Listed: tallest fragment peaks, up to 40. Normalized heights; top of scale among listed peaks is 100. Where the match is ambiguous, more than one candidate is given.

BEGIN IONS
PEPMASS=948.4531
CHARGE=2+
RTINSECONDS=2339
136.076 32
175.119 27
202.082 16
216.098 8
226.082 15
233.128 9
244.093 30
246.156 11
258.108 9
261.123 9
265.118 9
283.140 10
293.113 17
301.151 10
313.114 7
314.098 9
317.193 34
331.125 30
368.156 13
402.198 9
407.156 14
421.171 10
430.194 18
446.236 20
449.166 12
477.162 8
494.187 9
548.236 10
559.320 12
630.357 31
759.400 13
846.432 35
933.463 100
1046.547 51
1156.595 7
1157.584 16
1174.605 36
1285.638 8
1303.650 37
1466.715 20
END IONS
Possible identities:
1. VSNEYEQLSSEALEAAR [99%]
Formula: C79H126N22O32 | Calculated monoisotopic mass: 1894.8908 Da | Share of listed intensity explained: 91% | Bond coverage: 14 of 16 | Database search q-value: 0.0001 | Termini: one end was not made by the enzyme | Order not fixed by the main ion series: V1-N3
Peak labels: {"y1 +R": 175.119, "y2 +A": 246.156, "y3 +A": 317.193, "y4 +E": 446.236, "y5 +L": 559.320, "y6 +A": 630.357, "y7 +E": 759.400, "y8 +S": 846.432, "y9 +S": 933.463, "y10 +L": 1046.547, "y11 +Q": 1174.605, "y12 +E": 1303.650, "y13 +Y": 1466.715, "b3 +VSN": 301.151, "b4 +E": 430.194, "y11-H2O": 1156.595, "y11-NH3": 1157.584, "y12-H2O": 1285.638, "b3-H2O": 283.140, "a4": 402.198, "int(SN)": 202.082, "int(NE-CO)": 216.098, "int(NE-H2O)": 226.082, "int(NE)": 244.093, "int(EQ)": 258.108, "int(EY-CO)": 265.118, "int(EY)": 293.113, "int(SNE-H2O)": 313.114, "int(SNE)": 331.125, "int(NEY)": 407.156, "int(YEQ)": 421.171, "int(SNEY)": 494.187, "immonium Y": 136.076}

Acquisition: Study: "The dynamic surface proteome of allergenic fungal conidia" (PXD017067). Recorded for this sample: organism: Alternaria alternata; material: resting conidia. Proteolytic enzyme: trypsin. MS/MS acquired on Q Exactive.